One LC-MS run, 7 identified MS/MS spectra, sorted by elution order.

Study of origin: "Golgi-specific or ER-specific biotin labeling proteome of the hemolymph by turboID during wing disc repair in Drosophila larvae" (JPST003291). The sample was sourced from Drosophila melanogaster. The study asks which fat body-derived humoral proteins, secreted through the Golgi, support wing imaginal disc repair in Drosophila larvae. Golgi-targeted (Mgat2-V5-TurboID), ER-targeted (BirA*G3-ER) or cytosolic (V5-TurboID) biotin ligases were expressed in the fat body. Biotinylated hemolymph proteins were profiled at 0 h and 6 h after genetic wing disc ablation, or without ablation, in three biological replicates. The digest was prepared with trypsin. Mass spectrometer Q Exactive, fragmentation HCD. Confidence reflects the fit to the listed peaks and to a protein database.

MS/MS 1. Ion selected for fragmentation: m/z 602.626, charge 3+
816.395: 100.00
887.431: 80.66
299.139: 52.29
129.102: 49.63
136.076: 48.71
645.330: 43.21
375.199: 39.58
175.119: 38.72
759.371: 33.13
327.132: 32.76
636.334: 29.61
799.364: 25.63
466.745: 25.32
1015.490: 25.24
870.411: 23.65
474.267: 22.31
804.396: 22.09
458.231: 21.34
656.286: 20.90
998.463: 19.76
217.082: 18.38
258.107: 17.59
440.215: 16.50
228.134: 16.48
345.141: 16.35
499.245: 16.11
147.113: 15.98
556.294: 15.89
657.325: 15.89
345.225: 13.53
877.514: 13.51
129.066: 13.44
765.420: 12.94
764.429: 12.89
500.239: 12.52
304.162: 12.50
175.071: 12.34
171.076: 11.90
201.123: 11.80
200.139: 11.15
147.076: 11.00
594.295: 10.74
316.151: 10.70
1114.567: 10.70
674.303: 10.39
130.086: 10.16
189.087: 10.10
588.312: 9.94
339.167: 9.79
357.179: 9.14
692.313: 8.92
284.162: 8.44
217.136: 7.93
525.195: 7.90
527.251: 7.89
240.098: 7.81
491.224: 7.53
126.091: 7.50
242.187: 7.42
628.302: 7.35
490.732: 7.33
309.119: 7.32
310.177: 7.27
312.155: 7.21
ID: SSTSLSEVQAGNGNVAER
How sure: very strong, 99%
Modified residues: none
Cleavages seen: 12 of 17
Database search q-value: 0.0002
Peak annotations: 129.066 is int. AG | 147.076 is a2 | 171.076 is int. ST-H2O | 175.071 is b2 | 175.119 is y1 | 189.087 is int. ST | 200.139 is int. VQ-CO | 201.123 is int. SL | 217.082 is int. SE | 228.134 is int. VQ | 258.107 is b3-H2O | 304.162 is y2 | 316.151 is int. SEV | 339.167 is int. EVQ-H2O | 345.141 is b4-H2O | 357.179 is int. EVQ | 375.199 is y3 | 458.231 is b5-H2O | 474.267 is y4 | 499.245 is y10-H2O²⁺ | 588.312 is y5 | 628.302 is y6-NH3 | 645.330 is y6 | 674.303 is b7-H2O | 692.313 is b7 | 759.371 is y7 | 799.364 is y8-NH3 | 816.395 is y8 | 870.411 is y9-NH3 | 887.431 is y9 | 998.463 is y10-NH3 | 1015.490 is y10 | 1114.567 is y11
Probable second peptide in the scan: YYLKPYTQK, 2+, precursor 602.32. Ions: 147.113 is y1 | 327.132 is b2 | 440.215 is b3 | 636.334 is y5 | 764.429 is y6 | 877.514 is y7

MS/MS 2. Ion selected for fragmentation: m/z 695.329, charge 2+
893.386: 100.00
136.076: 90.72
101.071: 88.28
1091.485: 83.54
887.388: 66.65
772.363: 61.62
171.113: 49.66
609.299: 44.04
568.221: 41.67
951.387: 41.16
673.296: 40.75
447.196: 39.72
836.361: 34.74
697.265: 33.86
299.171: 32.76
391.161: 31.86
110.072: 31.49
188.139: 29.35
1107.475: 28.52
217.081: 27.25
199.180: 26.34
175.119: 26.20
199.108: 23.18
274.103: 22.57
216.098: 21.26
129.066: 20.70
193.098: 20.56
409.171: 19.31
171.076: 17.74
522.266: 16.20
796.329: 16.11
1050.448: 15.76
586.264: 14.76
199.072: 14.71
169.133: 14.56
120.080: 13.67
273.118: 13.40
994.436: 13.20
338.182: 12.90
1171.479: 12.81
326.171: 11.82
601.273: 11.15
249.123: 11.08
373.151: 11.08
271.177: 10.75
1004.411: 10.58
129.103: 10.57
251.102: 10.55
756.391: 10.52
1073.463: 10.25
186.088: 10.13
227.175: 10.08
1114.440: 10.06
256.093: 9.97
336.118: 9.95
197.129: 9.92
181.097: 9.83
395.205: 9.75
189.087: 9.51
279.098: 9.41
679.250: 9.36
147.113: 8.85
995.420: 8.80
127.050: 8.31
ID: LGQPTPVEGGSC[+45.9877]AK
How sure: strong, 90%
Taxon: Drosophila melanogaster
Peak annotations: 101.071 is immonium Q | 129.103 is y1-H2O | 147.113 is y1 | 171.113 is b2 | 271.177 is a3 | 299.171 is b3 | 326.171 is int. PVE | 447.196 is y9²⁺ | 568.221 is y6 | 601.273 is y12-H2O²⁺ | 679.250 is y7-H2O | 697.265 is y7 | 796.329 is y8 | 893.386 is y9 | 994.436 is y10 | 1091.485 is y11

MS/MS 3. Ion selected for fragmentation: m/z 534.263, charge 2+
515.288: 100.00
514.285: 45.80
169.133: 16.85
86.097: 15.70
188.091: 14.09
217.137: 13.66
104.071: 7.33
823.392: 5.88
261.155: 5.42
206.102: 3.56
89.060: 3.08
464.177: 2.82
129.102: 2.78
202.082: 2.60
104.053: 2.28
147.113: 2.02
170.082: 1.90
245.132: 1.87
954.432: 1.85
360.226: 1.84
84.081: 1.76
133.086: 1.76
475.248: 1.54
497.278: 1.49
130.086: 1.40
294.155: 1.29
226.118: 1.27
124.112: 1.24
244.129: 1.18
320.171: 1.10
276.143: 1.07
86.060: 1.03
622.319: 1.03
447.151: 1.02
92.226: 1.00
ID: IMSNFDVNK
How sure: very strong, 99%
Modified residues: none
Cleavages seen: 7 of 8
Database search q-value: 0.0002
Taxon: Drosophila melanogaster
Peak annotations: 84.081 is immonium K-NH3 | 86.097 is immonium L/I | 104.053 is immonium M | 129.102 is y1-H2O | 130.086 is y1-NH3 | 147.113 is y1 | 217.137 is a2 | 244.129 is y2-NH3 | 245.132 is b2 | 261.155 is y2 | 360.226 is y3 | 464.177 is int. SNFD | 475.248 is y4 | 622.319 is y5 | 823.392 is y7 | 954.432 is y8

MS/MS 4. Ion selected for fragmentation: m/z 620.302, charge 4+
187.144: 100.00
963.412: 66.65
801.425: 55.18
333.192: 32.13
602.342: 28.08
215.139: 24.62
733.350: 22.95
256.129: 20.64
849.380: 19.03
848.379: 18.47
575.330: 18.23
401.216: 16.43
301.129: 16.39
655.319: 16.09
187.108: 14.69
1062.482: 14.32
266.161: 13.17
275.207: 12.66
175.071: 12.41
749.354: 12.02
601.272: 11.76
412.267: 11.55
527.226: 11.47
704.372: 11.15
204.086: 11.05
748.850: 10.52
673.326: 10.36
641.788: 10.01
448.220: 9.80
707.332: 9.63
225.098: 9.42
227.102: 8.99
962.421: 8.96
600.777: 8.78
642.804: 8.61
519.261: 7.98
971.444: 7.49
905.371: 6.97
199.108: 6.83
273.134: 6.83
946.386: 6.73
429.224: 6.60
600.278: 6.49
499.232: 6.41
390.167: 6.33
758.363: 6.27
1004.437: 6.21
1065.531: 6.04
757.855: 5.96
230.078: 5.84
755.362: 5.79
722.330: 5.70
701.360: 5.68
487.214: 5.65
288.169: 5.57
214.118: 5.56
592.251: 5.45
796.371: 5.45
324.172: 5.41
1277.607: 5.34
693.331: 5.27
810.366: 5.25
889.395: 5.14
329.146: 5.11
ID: TIVSHYWHLM[Oxidation]ETYPEYHKK
How sure: very strong, 98%
Modified residues: oxidation on M10
Cleavages seen: 13 of 18
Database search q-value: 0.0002
Taxon: Drosophila melanogaster
Peak annotations: 187.144 is a2 | 215.139 is b2 | 275.207 is y2 | 288.169 is y4²⁺ | 390.167 is int. LM[Oxidation]E | 401.216 is y6²⁺ | 412.267 is y3 | 429.224 is int. YHK | 527.226 is int. HLM[Oxidation]E | 575.330 is y4 | 642.804 is b10²⁺ | 655.319 is int. PEYHK | 693.331 is y15³⁺ | 701.360 is b6 | 704.372 is y5 | 707.332 is b11²⁺ | 722.330 is y16³⁺ | 748.850 is b12-H2O²⁺ | 749.354 is b12-H2O²⁺ M+1 | 755.362 is y17³⁺ | 757.855 is b12²⁺ | 758.363 is b12²⁺ M+1 | 796.371 is y12²⁺ | 801.425 is y6 | 962.421 is y14-NH3²⁺ | 1065.531 is y8 | 1277.607 is y10-CH4SO

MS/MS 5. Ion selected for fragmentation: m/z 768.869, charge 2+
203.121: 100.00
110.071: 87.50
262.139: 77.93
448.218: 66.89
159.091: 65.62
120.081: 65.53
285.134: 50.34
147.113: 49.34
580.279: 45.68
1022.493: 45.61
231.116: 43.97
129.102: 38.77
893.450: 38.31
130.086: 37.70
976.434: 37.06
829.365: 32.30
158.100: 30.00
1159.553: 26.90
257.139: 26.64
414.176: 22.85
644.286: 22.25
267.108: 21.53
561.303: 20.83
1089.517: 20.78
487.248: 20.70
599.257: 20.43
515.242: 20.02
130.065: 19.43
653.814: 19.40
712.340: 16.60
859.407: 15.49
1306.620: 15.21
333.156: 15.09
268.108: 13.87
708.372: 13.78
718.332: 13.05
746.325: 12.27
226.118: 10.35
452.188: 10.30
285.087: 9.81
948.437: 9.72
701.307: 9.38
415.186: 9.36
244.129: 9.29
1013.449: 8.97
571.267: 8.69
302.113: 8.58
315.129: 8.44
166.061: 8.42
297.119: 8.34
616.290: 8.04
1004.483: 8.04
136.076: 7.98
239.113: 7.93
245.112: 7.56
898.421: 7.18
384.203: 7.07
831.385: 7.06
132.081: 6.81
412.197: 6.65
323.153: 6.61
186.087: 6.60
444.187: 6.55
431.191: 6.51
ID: MVFHEGQFLWDK
How sure: very strong, 99%
Modified residues: none
Cleavages seen: 10 of 11
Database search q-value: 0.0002
Taxon: Drosophila melanogaster
Peak annotations: 110.071 is immonium H | 120.081 is immonium F | 129.102 is y1-H2O | 130.086 is y1-NH3 | 147.113 is y1 | 159.091 is immonium W | 186.087 is int. GQ | 203.121 is a2 | 231.116 is b2 | 239.113 is int. HE-CO | 244.129 is y2-H2O | 245.112 is y2-NH3 | 257.139 is int. FH-CO | 262.139 is y2 | 267.108 is int. HE | 285.134 is int. FH | 297.119 is int. EGQ-H2O | 302.113 is int. WD | 315.129 is int. EGQ | 333.156 is int. GQF | 384.203 is int. VFH | 414.176 is int. FHE | 415.186 is b7²⁺ | 431.191 is y3-NH3 | 448.218 is y3 | 452.188 is int. HEGQ | 487.248 is a4 | 515.242 is b4 | 561.303 is y4 | 580.279 is y9²⁺ | 616.290 is a5 | 644.286 is b5 | 653.814 is y10²⁺ | 701.307 is b6 | 708.372 is y5 | 829.365 is b7 | 893.450 is y7 | 948.437 is a8 | 976.434 is b8 | 1004.483 is y8-H2O | 1022.493 is y8 | 1089.517 is b9 | 1159.553 is y9 | 1306.620 is y10

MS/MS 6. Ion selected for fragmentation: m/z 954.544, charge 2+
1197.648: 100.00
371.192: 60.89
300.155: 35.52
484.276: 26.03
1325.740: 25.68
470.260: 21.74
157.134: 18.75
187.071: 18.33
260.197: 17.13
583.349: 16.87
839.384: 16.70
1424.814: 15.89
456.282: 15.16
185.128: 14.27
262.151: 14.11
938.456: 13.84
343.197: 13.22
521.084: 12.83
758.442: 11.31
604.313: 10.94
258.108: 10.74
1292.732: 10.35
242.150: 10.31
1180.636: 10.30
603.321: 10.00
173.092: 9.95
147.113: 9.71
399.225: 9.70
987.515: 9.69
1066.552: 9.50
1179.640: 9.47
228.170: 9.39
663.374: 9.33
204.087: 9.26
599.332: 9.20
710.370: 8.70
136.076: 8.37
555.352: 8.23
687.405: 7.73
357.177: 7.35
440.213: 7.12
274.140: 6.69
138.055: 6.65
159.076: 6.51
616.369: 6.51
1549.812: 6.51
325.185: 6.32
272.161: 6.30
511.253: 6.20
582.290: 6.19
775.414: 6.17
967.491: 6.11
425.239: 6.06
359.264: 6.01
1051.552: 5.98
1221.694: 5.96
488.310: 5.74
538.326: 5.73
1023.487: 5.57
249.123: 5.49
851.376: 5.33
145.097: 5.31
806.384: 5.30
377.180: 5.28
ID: AIGEIVKPINDAAQEVIK
How sure: very strong, 99%
Modified residues: none
Cleavages seen: 14 of 17
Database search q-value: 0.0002
Taxon: Drosophila melanogaster
Peak annotations: 147.113 is y1 | 157.134 is a2 | 159.076 is int. GE-CO | 185.128 is b2 | 187.071 is int. GE | 228.170 is int. VK | 242.150 is b3 | 258.108 is int. QE | 260.197 is y2 | 300.155 is int. IGE | 325.185 is int. PIN | 343.197 is a4 | 357.177 is int. QEV | 359.264 is y3 | 371.192 is b4 | 399.225 is int. GEIV | 440.213 is int. PIND | 456.282 is a5 | 470.260 is int. QEVI | 484.276 is b5 | 488.310 is y4 | 511.253 is int. PINDA | 555.352 is a6 | 582.290 is int. PINDAA | 583.349 is b6 | 599.332 is y11²⁺ | 616.369 is y5 | 663.374 is y12²⁺ | 687.405 is y6 | 758.442 is y7 | 775.414 is b15²⁺ | 987.515 is y9 | 1179.640 is y11-H2O | 1180.636 is y11-NH3 | 1197.648 is y11 | 1221.694 is b12 | 1292.732 is b13 | 1325.740 is y12 | 1424.814 is y13 | 1549.812 is b15

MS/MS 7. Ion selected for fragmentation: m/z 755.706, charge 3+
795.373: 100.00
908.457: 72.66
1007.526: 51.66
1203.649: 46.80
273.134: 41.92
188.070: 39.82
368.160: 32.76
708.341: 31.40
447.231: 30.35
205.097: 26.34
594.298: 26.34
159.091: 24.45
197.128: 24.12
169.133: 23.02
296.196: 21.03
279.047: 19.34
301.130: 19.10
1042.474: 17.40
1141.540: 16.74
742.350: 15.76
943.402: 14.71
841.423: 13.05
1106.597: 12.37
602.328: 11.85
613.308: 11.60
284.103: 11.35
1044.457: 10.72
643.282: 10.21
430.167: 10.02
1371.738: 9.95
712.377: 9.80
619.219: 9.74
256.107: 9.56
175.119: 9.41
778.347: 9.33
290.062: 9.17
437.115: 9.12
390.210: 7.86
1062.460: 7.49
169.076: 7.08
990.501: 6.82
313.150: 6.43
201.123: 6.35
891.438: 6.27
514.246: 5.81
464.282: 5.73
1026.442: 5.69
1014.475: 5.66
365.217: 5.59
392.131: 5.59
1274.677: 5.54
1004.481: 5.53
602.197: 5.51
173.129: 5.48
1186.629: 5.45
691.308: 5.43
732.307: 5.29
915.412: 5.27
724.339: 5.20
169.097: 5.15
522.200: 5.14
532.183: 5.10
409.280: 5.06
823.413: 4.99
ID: GTC[+45.9877]ELSIGSPAPVVISNFGSQR
How sure: strong, 90%
Taxon: Drosophila melanogaster
Peak annotations: 169.097 is int. PA | 169.133 is int. PV-CO | 173.129 is int. LS-CO | 175.119 is y1 | 197.128 is int. PV | 201.123 is int. LS | 205.097 is int. FG | 279.047 is int. C[+45.9877]E | 290.062 is b3-H2O | 296.196 is int. PVV | 313.150 is int. GSPA | 365.217 is int. PAPV | 390.210 is y3 | 392.131 is int. C[+45.9877]EL | 409.280 is int. PVVI | 437.115 is b4 | 447.231 is y4 | 532.183 is b5-H2O | 594.298 is y5 | 602.328 is y11²⁺ | 619.219 is b6-H2O | 708.341 is y6 | 732.307 is b7-H2O | 778.347 is y7-NH3 | 795.373 is y7 | 891.438 is y8-NH3 | 908.457 is y8 | 990.501 is y9-NH3 | 1007.526 is y9 | 1044.457 is b11-H2O | 1062.460 is b11 | 1106.597 is y10 | 1186.629 is y11-NH3 | 1203.649 is y11 | 1274.677 is y12 | 1371.738 is y13